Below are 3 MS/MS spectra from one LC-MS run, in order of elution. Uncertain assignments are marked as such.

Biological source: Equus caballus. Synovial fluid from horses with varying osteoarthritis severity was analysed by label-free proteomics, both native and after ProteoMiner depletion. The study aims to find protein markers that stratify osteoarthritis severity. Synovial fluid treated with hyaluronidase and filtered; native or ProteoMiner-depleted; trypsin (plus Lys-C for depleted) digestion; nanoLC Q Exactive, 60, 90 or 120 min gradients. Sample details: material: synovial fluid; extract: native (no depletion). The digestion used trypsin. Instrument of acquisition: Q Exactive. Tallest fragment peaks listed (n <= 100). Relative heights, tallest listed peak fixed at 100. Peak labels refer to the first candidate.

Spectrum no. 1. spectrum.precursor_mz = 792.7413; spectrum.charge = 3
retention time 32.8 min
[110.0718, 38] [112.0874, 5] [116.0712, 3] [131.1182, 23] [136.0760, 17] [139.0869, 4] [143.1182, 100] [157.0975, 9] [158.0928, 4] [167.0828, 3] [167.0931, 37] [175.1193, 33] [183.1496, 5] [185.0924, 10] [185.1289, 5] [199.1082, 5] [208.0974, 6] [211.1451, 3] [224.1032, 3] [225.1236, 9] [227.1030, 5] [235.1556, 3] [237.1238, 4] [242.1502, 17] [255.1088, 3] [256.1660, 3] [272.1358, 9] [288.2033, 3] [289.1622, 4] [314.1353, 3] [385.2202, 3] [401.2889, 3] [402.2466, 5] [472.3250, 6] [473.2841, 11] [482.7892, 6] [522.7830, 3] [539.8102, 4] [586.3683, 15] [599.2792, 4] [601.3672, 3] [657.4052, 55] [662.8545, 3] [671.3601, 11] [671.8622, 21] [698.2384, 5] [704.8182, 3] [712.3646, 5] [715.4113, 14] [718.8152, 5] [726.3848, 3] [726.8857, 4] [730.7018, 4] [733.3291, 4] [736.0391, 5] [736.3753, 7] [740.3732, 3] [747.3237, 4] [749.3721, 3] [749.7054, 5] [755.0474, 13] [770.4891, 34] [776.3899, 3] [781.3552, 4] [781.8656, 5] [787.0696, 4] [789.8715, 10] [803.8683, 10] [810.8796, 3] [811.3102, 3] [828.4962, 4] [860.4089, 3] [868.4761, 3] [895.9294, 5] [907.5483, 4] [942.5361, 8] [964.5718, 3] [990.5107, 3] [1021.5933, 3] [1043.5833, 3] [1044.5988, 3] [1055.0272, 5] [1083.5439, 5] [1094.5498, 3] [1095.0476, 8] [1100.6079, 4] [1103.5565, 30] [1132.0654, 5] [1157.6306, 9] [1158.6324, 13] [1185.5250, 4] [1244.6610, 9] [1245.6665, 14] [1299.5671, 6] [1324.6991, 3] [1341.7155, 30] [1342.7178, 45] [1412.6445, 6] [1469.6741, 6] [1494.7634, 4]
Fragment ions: y1 = 175.1193, y2 = 289.1622, y3 = 402.2466, y4 = 473.2841, y5 = 586.3683, y6 = 657.4052, y7 = 770.4891, y8 = 964.5718, y8^2 = 482.7892, y9^2 = 539.8102, y13^2 = 776.3899, y18^2 = 1083.5439, y19^2 = 1132.0654, y19^3 = 755.0474, b2 = 211.1451, b6 = 712.3646, b12 = 1412.6445, b13^2 = 803.8683, b14^2 = 860.4089, b15^2 = 895.9294, y1-NH3 = 158.0928, y2-NH3 = 272.1358, y3-NH3 = 385.2202, a2 = 183.1496, prec-NH3^3 = 787.0696, int(ALA) = 256.1660, int(PES) = 314.1353, int(PESER) = 599.2792, imm. H = 110.0718, imm. R-NH3 = 112.0874
Putative peptide: LPESERLPC(cam)SENH(cam)LALALNR (65%)
Observed mass: 2375.202 Da

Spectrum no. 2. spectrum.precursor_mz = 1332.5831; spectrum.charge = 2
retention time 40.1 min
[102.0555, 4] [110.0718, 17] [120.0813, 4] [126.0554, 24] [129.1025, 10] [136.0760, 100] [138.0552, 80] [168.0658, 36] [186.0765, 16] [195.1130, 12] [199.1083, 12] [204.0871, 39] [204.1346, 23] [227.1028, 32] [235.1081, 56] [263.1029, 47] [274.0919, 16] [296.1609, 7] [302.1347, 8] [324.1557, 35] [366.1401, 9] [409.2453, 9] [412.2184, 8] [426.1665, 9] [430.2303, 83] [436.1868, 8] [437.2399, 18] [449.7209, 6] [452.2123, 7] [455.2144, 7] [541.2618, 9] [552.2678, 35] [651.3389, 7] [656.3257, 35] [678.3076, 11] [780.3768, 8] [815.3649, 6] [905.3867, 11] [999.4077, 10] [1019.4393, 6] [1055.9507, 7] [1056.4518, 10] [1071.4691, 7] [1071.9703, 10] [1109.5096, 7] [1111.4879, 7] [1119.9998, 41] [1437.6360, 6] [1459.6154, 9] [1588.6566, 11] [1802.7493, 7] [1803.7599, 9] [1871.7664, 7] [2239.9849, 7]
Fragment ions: y2 = 204.1346, y4 = 430.2303, y6 = 678.3076, y7 = 815.3649, y12 = 1459.6154, y13 = 1588.6566, y15 = 1802.7493, y18^2 = 1071.4691, y19^2 = 1119.9998, b2 = 263.1029, b3 = 426.1665, y1-H2O = 129.1025, y4-H2O = 412.2184, y19-NH3^2 = 1111.4879, a2 = 235.1081, int(PP) = 195.1130, int(PE-CO) = 199.1083, int(PE) = 227.1028, int(PPE) = 324.1557, int(PPEI) = 437.2399, int(PEID) = 455.2144, int(PPEID) = 552.2678, int(PPEIDV) = 651.3389, imm. E = 102.0555, imm. H = 110.0718, imm. F = 120.0813, imm. Y = 136.0760, y18^2 isotope = 1071.9703, y15 isotope = 1803.7599
Putative peptide: DFYPPEIDVEWQSNEHPEPEGK and a sodium ion in place of a proton (+21.982 Da), position not fixed by the fragments (40%)
Observed mass: 2663.152 Da

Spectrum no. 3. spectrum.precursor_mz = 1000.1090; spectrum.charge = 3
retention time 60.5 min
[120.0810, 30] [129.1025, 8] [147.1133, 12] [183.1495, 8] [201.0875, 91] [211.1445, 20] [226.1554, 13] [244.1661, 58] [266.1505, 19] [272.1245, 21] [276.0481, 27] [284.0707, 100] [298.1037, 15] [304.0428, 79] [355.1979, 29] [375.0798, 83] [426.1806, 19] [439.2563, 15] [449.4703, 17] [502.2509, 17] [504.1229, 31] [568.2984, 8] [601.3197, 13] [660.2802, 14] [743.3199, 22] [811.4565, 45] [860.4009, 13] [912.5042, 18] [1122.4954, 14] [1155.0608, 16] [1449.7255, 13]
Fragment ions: y1 = 147.1133, y2 = 244.1661, y4 = 502.2509, y5 = 601.3197, y7 = 811.4565, y8 = 912.5042, y12 = 1449.7255, y20^2 = 1155.0608, b2 = 304.0428, b3 = 375.0798, b4 = 504.1229, y1-H2O = 129.1025, y2-H2O = 226.1554, y3-H2O = 355.1979, a2 = 276.0481, int(PL-CO) = 183.1495, int(AE) = 201.0875, int(PL) = 211.1445, int(PPA) = 266.1505, int(AEA) = 272.1245, int(PPAC(cam)) = 426.1806, int(PLVE) = 439.2563, int(PLVEE) = 568.2984, int(PPAC(cam)YA) = 660.2802, imm. F = 120.0810
Putative peptide: C(pyrocam)C(cam)AEADPPAC(cam)YATVFDQFTPLVEEPK (40%)
Observed mass: 2997.305 Da